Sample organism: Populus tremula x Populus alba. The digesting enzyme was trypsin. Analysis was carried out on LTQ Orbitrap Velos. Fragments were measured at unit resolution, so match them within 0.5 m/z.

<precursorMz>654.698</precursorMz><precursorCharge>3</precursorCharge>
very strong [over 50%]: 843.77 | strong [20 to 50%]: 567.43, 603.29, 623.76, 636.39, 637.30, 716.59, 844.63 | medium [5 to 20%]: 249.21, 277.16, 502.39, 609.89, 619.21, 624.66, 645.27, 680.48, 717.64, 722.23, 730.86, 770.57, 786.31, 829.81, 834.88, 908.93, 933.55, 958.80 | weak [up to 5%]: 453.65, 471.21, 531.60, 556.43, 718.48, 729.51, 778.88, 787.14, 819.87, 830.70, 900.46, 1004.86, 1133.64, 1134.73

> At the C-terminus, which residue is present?
The residue is lysine (K).

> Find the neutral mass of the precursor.
1961.072 Da, from (m/z − 1.00728) × 3.

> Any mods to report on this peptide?
No, none.

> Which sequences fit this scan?
YLDLNKGEAELLTLELK
Assignment confidence: near certain, 99%
Not ruled out: none

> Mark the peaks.
843.77 [y15^2]; 603.29 [y5]; 623.76 [b11^2]; 716.59 [y6]; 567.43 [b10^2]; 834.88 [y15-H2O^2 or y15-NH3^2]; 619.21 [b5]; 502.39 [y4]; 786.31 [y14^2]; 680.48 [b12^2]; 730.86 [b13^2]; 829.81 [y7]; 249.21 [a2]; 958.80 [y8]; 933.55 [b8]; 277.16 [b2]; 1133.64 [b10]; 830.70 [y7 M+1]

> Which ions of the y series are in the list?
y4, y5, y6, y7, y8, y14 and y15.

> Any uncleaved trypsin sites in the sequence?
Yes; the enzyme missed 1, after K6.

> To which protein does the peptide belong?
Thioredoxin domain-containing protein (POPTR_013G007800, A0A2K1XYZ4, Populus trichocarpa), residues 921 to 937 (other genes whose proteins hold it: 2).

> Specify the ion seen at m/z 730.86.
That peak, m/z 730.86, is b13^2: the first 13 residues (YLDLNKGEAELLT), charge 2+.